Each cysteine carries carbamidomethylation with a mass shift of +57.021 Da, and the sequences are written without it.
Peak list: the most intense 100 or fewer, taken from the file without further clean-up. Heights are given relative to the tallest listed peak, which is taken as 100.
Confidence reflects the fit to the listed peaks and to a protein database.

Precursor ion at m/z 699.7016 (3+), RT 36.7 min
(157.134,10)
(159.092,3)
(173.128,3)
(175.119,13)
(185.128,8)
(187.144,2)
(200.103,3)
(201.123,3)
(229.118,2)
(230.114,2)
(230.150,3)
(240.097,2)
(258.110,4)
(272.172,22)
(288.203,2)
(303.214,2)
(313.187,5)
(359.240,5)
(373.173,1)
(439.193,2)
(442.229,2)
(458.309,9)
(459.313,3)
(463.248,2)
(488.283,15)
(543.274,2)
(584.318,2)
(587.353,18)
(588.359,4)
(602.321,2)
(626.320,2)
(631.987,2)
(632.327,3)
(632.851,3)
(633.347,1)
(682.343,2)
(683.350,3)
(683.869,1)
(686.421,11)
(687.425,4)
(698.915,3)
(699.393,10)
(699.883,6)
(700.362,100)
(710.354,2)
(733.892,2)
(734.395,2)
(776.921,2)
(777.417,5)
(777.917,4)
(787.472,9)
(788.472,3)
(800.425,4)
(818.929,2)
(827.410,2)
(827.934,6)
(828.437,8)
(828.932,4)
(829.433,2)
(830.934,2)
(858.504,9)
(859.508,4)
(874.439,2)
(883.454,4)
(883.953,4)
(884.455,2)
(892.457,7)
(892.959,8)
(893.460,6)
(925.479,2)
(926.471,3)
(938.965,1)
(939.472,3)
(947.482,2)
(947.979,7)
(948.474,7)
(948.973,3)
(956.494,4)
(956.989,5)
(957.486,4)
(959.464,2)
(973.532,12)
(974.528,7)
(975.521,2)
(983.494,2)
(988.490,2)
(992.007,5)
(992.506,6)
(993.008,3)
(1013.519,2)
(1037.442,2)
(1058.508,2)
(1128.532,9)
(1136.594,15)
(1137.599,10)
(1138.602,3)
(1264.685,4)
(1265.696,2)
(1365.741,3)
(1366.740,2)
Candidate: LAQETSTTKYDATVEVAIR at M+1 [90%]
Elemental formula: C90H150N24O33
Intensity explained: 58%
Precursor neutral mass: 2096.083 Da (M+1 peak)
Order taken from the database: none
Identified fragments:
a2	157.134
int TV-CO	173.128
y1	175.119
b2	185.128
int AQ	200.103
int TV	201.123
int VE	229.118
int QE-CO	230.114
int TK	230.150
int QE-H2O	240.097
int QE	258.110
y2	288.203
b3	313.187
y3	359.240
b4	442.229
y4	458.309
y4 isotope	459.313
b5	543.274
y5	587.353
y5 isotope	588.359
y11++	632.851
y11++ isotope	633.347
y6	686.421
y6 isotope	687.425
y13++	733.892
y13++ isotope	734.395
y14++	777.417
y14++ isotope	777.917
y7	787.472
y7 isotope	788.472
y15-H2O++	818.929
y15++	827.934
y15++ isotope	828.437
y15++ 2nd isotope	828.932
y15++ 3rd isotope	829.433
y8	858.504
y8 isotope	859.508
y16-H2O++	883.454
y16-H2O++ isotope	883.953
y16-H2O++ 2nd isotope	884.455
y16++	892.457
y16++ isotope	892.959
y16++ 2nd isotope	893.460
y17-H2O++	947.482
y17-NH3++	947.979
y17-NH3++ isotope	948.474
y17-NH3++ 2nd isotope	948.973
y17++	956.494
y17++ isotope	956.989
y17++ 2nd isotope	957.486
y9	973.532
y9 isotope	974.528
y18-NH3++	983.494
y18++	992.007
y18++ isotope	992.506
y18++ 2nd isotope	993.008
y10	1136.594
y10 isotope	1137.599
y10 2nd isotope	1138.602
y11	1264.685
y11 isotope	1265.696
y12	1365.741
y12 isotope	1366.740

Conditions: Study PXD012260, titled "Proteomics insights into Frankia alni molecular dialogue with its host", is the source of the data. The origin of the sample is Frankia alni ACN14a. Conditions of this sample: strain: ACN14a. Protease for the digest: trypsin. Measured on Q Exactive.